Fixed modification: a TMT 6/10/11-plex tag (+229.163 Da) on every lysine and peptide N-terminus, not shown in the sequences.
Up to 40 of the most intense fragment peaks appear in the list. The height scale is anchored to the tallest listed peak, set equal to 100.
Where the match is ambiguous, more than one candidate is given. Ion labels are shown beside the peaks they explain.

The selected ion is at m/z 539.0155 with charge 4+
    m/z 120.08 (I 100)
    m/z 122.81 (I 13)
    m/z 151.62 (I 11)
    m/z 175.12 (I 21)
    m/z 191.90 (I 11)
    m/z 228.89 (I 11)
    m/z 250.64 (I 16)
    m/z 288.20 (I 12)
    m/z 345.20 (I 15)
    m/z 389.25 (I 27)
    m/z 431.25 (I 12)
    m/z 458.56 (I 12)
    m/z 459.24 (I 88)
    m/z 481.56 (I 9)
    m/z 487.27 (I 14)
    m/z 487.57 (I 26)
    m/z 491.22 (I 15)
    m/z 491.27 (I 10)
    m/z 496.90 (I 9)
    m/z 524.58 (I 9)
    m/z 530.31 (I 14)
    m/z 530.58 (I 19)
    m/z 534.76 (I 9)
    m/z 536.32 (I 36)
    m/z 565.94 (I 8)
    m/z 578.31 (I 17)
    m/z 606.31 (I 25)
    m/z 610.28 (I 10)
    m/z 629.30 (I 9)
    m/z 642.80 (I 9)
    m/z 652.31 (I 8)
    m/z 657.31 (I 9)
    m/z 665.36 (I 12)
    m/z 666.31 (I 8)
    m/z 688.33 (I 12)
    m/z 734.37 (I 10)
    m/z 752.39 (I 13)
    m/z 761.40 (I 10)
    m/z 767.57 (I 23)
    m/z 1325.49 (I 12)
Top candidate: unknown

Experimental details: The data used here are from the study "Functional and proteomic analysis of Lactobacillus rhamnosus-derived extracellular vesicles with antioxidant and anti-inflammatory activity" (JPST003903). The sample is from Lacticaseibacillus rhamnosus. Conditions of this sample: strain: BS-Pro-8 (KCTC 15876BP); material: bacterial vesicles (extracellular vesicles and cell-derived vesicles, pooled); method: TMT 6-plex, nano-LC C18, Orbitrap Exploris 480; tmt channels: extracellular vesicles and cell-derived vesicles. Protease: trypsin. The data were collected using HCD fragmentation.